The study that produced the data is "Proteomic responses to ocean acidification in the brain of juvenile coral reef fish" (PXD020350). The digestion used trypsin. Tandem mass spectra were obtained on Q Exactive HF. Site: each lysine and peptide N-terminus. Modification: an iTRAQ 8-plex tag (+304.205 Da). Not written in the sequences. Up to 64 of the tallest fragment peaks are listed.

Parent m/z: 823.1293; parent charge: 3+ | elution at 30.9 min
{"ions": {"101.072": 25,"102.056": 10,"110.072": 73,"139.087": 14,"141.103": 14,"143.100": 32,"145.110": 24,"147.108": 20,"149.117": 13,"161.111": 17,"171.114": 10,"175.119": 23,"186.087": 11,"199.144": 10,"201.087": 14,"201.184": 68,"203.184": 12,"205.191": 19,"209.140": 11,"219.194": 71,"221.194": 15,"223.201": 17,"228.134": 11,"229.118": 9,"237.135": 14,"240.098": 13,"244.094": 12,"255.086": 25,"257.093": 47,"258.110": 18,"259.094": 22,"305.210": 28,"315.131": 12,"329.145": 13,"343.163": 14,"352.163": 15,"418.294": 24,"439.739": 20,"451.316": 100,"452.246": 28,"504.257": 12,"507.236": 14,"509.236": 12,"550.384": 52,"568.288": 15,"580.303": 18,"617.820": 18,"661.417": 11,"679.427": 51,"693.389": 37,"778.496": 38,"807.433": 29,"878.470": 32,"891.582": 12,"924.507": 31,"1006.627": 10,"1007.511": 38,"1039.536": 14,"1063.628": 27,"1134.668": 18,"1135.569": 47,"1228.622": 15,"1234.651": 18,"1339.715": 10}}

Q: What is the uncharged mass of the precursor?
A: It comes to 2466.366 Da, via (m/z − 1.00728) × 3.

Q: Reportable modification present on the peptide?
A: Yep: oxidation on M1.

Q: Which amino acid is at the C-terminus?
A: That is lysine (K).

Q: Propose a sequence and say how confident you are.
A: M[Oxidation]QINAEQVVAGDLVEVK (near certain, 99%)

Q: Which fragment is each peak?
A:
- 451.316: y1
- 550.384: y2
- 679.427: y3
- 1135.569: b7
- 1007.511: b6
- 778.496: y4
- 693.389: b3
- 878.470: b5
- 807.433: b4
- 305.210: whole tag
- 452.246: b1
- 1063.628: y7
- 101.072: immonium Q
- 1134.668: y8
- 1234.651: b8
- 580.303: b2
- 343.163: int VAGD
- 329.145: int AEQ
- 891.582: y5
- 244.094: int AGD
- 315.131: int NAE
- 228.134: int VAG
- 661.417: y3-H2O
- 102.056: immonium E

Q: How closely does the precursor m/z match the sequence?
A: m/z (calc) = 823.1277; error = +1.9 ppm.

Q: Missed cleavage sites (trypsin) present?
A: Missed cleavages: none.

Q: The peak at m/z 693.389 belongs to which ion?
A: The peak at m/z 693.389 comes from b3, that is, the first 3 residues (MQI), charge 1+.

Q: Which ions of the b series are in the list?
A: b1, b2, b3, b4, b5, b6, b7 and b8.